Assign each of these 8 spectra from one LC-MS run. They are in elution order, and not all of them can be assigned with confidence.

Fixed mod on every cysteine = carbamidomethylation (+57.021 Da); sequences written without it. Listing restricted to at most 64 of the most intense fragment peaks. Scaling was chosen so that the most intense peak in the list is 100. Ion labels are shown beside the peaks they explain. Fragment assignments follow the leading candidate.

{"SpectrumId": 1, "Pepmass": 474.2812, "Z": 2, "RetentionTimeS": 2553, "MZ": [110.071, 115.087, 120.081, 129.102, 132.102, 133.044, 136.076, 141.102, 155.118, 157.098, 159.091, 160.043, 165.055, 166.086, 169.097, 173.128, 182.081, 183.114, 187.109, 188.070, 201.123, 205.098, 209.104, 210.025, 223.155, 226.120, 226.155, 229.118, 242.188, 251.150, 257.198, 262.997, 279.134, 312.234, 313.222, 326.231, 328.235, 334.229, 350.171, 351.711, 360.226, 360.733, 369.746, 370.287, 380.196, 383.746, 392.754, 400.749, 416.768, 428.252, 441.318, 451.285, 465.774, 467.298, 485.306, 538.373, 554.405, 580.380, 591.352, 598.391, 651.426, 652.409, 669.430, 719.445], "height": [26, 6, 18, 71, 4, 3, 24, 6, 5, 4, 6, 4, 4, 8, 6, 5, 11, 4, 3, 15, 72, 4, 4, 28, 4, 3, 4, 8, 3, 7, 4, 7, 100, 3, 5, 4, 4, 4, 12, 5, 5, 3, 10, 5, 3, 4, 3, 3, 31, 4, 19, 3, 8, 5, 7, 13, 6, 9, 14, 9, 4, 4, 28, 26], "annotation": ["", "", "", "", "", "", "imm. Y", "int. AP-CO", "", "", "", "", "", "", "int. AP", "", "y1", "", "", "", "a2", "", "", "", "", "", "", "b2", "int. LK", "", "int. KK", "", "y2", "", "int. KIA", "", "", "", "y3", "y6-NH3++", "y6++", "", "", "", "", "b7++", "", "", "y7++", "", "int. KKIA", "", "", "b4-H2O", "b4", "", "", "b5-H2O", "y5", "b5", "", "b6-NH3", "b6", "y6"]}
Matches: {"DLKKIAPY": "99%"}
Molecular formula: C45H74N10O12; Protein: Pyruvate carboxylase, mitochondrial (PC, P11498); Location: 586-593; Species: Homo sapiens

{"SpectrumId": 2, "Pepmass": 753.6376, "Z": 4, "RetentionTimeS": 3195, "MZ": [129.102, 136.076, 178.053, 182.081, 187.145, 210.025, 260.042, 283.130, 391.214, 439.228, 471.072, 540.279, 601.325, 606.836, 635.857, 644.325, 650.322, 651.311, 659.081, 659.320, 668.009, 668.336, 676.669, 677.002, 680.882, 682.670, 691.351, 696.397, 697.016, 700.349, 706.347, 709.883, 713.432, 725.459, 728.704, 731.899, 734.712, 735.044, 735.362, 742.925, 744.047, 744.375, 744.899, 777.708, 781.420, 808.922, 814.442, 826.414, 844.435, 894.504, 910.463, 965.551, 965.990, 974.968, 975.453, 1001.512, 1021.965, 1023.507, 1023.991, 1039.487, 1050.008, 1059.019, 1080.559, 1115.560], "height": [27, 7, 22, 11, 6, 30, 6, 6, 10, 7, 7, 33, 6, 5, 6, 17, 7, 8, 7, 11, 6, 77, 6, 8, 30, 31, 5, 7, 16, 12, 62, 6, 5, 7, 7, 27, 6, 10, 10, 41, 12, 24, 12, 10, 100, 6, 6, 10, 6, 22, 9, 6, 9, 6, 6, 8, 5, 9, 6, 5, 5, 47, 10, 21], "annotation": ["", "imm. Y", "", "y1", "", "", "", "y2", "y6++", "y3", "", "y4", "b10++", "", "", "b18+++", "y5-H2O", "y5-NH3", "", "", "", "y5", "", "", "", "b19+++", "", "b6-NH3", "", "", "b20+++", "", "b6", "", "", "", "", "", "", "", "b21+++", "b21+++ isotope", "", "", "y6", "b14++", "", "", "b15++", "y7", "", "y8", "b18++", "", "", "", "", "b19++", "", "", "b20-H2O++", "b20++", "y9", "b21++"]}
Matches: {"DTRKIVEACKAKTDAGGEDAILQTRTY as its M+1 isotope": "99%"}
Molecular formula: C126H212N38O45S; Protein: Ubiquitin-like-conjugating enzyme ATG3 (ATG3, Q9NT62); Location: 174-200; Species: Homo sapiens

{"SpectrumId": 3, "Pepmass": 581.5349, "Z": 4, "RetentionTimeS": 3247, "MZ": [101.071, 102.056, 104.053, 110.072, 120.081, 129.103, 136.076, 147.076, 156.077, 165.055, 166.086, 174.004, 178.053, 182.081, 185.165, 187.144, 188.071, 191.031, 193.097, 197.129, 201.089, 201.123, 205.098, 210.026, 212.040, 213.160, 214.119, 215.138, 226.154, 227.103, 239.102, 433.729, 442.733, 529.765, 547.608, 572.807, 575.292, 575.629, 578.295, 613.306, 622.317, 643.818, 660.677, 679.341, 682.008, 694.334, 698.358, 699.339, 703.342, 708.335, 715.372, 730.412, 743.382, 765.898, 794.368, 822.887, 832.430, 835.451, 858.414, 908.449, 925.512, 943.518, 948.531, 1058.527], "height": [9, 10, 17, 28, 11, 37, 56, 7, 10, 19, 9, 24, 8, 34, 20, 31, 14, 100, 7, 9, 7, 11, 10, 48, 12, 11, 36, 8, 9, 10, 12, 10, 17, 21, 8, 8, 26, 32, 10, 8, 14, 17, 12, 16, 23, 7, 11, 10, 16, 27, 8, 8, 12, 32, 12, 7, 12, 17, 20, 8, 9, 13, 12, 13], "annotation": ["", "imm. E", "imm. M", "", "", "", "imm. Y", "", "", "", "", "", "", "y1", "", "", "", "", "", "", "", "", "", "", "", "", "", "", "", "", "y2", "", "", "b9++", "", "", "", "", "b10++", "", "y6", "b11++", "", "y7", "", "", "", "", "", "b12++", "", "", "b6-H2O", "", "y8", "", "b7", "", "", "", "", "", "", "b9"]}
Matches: {"YSRPKEAPEPMELDGPKGTGY as its M+1 isotope": "99%"}
Molecular formula: C102H156N26O34S; Protein: Signal transducer and activator of transcription 1-alpha/beta (STAT1, P42224); Location: 681-701; Species: Homo sapiens

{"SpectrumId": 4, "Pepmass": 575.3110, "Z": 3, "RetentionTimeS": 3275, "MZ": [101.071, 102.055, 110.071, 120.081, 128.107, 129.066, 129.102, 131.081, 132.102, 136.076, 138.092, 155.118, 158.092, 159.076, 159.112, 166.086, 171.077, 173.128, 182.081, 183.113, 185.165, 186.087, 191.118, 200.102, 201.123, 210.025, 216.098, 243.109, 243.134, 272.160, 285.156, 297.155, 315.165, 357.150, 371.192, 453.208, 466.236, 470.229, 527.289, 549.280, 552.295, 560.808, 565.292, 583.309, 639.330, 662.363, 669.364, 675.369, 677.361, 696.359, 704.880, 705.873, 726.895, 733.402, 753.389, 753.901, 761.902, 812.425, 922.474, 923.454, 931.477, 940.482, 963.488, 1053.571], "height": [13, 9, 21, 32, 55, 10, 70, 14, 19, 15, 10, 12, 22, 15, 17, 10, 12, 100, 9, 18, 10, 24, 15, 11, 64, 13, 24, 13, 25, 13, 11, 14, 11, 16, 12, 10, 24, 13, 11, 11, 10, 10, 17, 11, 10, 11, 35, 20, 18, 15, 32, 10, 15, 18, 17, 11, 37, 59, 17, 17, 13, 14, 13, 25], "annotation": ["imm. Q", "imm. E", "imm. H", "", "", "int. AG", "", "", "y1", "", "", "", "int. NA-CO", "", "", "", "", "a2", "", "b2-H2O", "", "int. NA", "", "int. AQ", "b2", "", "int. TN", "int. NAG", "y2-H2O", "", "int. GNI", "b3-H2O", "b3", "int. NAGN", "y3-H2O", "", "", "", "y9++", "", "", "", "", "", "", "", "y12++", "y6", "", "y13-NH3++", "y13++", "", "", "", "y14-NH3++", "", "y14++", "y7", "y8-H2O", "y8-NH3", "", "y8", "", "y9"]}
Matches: {"VTNAGNILQHSKAQEL as its M+1 isotope": "99%"}
Molecular formula: C73H123N23O25; Protein: Haloacid dehalogenase-like hydrolase domain-containing 5 (HDHD5, Q9BXW7); Location: 88-103; Species: Homo sapiens

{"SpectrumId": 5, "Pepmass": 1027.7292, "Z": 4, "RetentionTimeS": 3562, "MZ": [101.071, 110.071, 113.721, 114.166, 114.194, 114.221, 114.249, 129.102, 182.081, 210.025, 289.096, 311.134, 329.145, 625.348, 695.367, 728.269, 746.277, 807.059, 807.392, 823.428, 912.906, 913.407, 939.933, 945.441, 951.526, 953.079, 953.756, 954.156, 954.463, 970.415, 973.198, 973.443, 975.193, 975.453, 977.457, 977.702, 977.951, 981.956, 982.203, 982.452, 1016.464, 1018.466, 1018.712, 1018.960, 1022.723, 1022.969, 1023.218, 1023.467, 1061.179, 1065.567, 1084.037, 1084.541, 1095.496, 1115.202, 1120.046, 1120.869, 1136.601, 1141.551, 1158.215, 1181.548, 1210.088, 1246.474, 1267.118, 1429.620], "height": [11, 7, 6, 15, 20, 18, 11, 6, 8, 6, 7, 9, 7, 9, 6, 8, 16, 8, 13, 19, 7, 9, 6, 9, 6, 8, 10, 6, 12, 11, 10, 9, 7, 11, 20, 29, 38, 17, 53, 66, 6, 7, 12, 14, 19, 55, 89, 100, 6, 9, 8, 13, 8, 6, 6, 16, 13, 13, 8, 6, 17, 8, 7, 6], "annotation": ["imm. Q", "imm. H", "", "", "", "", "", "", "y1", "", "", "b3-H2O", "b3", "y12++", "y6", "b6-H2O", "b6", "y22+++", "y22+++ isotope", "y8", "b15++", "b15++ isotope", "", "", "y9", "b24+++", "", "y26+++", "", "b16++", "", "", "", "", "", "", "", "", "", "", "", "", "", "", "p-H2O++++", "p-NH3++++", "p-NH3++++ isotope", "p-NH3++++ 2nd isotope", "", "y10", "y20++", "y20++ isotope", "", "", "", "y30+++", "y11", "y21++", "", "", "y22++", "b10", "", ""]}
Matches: {"EAQCQEPCKDTVQIHDITGKDCQDIANKGAKQSGLY as its M+2 isotope": "70%", "EAQCQEPCKDTVQIHDITGKDCQ[Deamidated]DIANKGAKQSGLY as its M+1 isotope": "15%"}
A deamidated peptide is hard to tell from a heavier isotope of the unmodified one.
Protein: Fibrinogen gamma chain (FGG, P02679); Location: 158-193; Species: Homo sapiens

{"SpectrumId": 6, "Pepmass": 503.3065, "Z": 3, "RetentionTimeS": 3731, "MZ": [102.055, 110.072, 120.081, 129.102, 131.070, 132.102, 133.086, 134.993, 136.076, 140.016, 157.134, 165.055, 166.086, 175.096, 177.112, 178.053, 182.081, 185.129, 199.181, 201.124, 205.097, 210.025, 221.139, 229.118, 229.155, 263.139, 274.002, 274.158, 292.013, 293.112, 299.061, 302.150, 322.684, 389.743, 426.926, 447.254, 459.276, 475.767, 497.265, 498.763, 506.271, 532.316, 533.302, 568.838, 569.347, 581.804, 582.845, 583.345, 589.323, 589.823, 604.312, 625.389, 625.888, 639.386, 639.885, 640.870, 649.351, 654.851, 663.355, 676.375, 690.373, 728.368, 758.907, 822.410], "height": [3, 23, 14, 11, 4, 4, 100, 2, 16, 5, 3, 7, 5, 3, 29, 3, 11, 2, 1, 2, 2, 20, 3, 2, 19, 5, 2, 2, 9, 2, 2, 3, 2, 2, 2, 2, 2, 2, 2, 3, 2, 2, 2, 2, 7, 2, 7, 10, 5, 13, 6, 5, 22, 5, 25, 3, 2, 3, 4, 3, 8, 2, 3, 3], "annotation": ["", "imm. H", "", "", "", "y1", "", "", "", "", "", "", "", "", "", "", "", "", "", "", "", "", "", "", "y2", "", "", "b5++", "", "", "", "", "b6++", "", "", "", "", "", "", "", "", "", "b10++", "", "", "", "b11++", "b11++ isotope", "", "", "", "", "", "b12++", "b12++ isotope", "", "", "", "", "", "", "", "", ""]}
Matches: {"HGRVPPPPRAVIPL as its M+2 isotope": "65%"}

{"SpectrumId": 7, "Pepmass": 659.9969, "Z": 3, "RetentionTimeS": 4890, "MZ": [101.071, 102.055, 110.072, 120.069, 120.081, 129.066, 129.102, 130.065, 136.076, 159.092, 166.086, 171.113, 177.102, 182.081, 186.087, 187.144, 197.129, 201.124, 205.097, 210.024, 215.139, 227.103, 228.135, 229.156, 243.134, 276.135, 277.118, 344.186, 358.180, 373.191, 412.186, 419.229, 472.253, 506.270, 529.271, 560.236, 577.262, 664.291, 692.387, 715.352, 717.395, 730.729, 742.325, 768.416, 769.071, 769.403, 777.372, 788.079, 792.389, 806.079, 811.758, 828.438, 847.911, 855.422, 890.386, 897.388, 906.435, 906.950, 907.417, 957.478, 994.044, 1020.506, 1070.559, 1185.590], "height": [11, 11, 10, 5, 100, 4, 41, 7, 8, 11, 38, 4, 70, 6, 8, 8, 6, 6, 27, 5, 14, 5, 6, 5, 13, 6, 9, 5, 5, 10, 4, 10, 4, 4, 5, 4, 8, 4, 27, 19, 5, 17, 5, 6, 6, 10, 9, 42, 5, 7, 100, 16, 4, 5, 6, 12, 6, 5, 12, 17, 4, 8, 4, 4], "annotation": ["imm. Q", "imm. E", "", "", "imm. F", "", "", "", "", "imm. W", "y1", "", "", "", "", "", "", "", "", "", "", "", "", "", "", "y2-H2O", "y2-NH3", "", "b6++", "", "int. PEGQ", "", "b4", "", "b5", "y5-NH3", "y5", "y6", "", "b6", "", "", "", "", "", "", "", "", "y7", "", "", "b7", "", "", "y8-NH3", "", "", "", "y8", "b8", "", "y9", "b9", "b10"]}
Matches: {"KSQQGWLEIDKSPEGQF as its M+1 isotope": "99%"}
Molecular formula: C88H133N23O29; Protein: Phosphatidate cytidylyltransferase, mitochondrial (TAMM41, Q96BW9); Location: 229-245; Species: Homo sapiens

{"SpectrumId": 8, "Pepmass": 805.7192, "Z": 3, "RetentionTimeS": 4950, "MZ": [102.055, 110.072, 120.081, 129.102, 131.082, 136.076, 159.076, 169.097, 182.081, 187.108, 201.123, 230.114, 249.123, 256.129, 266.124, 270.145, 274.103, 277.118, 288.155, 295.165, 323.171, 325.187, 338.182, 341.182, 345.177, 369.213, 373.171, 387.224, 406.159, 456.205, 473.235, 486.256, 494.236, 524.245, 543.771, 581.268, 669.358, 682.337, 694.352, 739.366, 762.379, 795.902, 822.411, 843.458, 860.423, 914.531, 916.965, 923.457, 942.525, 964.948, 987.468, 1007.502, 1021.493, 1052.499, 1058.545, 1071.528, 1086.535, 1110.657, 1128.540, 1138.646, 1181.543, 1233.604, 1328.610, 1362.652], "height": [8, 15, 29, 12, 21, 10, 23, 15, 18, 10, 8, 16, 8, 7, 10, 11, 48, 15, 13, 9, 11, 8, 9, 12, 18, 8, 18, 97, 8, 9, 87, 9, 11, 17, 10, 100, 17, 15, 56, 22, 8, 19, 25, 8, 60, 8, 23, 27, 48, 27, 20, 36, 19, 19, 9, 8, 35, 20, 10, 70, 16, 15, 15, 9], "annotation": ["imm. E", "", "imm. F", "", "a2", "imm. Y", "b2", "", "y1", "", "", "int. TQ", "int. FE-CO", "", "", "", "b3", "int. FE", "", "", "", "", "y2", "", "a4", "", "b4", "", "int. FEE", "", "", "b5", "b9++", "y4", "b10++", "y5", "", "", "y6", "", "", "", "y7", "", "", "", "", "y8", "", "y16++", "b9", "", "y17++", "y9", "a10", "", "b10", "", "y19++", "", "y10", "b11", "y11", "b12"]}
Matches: {"SADVLGRCQVFEETQIGGERY as its M+1 isotope": "99%"}
Molecular formula: C102H160N30O36S; Protein: T-complex protein 1 subunit eta (CCT7, Q99832); Location: 338-358; Species: Homo sapiens

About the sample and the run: Taxon: Homo sapiens. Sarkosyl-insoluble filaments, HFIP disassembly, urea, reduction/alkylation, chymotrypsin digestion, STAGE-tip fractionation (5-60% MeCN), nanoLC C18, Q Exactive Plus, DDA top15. The sample: material: prefrontal cortex, sarkosyl-insoluble filament extract; clinical group: FTLD-TDP type C; extract: sarkosyl-insoluble, chymotrypsin digest; fraction: 3. The proteins underwent chymotrypsin digestion. Instrument: Q Exactive Plus (fragmentation by HCD).